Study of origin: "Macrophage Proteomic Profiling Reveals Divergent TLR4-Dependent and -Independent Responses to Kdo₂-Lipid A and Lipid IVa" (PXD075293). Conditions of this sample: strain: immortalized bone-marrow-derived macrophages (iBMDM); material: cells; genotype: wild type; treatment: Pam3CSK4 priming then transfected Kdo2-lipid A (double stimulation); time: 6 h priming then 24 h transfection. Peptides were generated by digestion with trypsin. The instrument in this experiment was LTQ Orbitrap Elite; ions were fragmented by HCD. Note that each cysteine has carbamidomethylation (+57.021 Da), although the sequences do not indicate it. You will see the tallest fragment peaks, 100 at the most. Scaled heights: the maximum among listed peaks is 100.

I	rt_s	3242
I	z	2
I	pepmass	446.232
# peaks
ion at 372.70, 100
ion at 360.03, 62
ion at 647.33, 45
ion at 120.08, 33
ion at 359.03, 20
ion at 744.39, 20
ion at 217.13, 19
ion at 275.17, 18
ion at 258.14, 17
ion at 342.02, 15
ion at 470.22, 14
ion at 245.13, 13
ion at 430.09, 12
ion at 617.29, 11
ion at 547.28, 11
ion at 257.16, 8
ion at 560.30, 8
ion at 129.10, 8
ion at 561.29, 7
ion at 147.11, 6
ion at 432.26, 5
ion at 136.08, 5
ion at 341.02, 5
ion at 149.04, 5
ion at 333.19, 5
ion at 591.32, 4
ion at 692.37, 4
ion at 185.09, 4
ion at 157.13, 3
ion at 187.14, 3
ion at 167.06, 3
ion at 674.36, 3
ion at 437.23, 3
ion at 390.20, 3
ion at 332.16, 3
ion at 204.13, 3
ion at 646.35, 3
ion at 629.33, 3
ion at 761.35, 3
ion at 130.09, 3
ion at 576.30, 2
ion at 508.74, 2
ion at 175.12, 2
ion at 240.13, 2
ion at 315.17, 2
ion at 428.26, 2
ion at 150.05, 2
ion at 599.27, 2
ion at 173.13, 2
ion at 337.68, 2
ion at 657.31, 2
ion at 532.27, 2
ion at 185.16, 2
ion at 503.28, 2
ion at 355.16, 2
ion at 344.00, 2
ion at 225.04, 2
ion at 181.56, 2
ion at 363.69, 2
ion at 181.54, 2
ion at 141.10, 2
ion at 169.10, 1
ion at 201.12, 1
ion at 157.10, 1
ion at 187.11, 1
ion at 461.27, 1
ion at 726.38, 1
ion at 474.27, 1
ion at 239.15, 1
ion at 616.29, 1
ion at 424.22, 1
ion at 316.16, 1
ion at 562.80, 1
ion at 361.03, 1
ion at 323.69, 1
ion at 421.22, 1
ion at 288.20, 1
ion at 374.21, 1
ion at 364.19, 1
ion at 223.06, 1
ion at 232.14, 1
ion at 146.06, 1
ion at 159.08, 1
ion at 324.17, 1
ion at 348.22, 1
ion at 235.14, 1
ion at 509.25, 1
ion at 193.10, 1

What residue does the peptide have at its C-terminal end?
Lysine (K)

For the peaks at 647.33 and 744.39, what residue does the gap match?
Spacing 97.06 -> proline (P), residue mass 97.05.

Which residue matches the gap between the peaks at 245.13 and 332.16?
gap=87.03; residue=serine (S); residue mass=87.03

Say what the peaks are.
120.08 (imm(F)); 129.10 (y1-H2O); 130.09 (y1-NH3); 147.11 (y1); 157.10 (internal-PS-CO); 185.09 (internal-PS); 217.13 (a2); 245.13 (b2); 257.16 (y2-H2O); 258.14 (y2-NH3); 275.17 (y2); 315.17 (y6-H2O++); 332.16 (b3); 363.69 (y7-H2O++); 364.19 (y7-NH3++); 372.70 (y7++); 390.20 (y3); 437.23 (parent-H2O++); 470.22 (internal-PSGLD); 503.28 (y4); 560.30 (y5); 617.29 (b6); 629.33 (y6-H2O); 647.33 (y6); 726.38 (y7-H2O); 744.39 (y7)

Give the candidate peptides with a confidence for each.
{"FPSGLDQK": "99%"}

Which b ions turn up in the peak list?
b2, b3 and b6.

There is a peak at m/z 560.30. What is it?
m/z 560.30, ion y5, the last 5 residues (GLDQK), charge 1+.

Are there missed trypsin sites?
None.